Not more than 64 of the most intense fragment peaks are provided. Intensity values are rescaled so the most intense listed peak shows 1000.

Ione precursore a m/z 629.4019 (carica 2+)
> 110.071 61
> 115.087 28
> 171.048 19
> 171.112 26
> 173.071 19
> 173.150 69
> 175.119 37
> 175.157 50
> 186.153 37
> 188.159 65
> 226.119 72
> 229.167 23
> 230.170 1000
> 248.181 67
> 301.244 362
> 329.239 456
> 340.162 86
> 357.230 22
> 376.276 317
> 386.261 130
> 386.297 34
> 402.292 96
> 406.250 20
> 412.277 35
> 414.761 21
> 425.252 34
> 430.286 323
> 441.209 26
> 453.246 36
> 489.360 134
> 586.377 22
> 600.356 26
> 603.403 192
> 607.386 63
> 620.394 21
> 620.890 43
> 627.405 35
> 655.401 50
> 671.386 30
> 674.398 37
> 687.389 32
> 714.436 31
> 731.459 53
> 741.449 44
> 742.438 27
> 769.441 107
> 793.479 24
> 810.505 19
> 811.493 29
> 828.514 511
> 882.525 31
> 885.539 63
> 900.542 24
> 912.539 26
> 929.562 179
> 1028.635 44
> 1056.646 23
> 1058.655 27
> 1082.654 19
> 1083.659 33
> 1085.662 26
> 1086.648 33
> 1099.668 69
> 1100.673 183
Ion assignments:
226.119 → int PQ
230.170 → intact tag
301.244 → a(1)
329.239 → b(1)
340.162 → int PQN
376.276 → y(1)
402.292 → a(2)
406.250 → y(5)-NH3²⁺
412.277 → b(2)-H2O
414.761 → y(5)²⁺
430.286 → b(2)
441.209 → int TPQN
453.246 → int PQNL
489.360 → y(2)
586.377 → y(3)-NH3
603.403 → y(3)
620.394 → prec-H2O²⁺
620.890 → prec-NH3²⁺
627.405 → a(4)
655.401 → b(4)
714.436 → y(4)-NH3
731.459 → y(4)
741.449 → a(5)
769.441 → b(5)
811.493 → y(5)-NH3
828.514 → y(5)
882.525 → b(6)
912.539 → y(6)-NH3
929.562 → y(6)
Best match: (tmt)-VTPQNLK(tmt) (confidence 0.99)
Monoisotopic mass: 1256.7858 Da
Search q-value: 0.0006
Source protein: Ribosomal protein uL30-like (RPL7L1, Q6DKI1)
Location: 132-138
Stretches of unproven order: none

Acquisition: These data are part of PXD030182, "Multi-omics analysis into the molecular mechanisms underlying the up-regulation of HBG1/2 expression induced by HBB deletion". The specimen is from Homo sapiens. The digestion used trypsin. Instrument used: LTQ Orbitrap. Fragmentation used: HCD.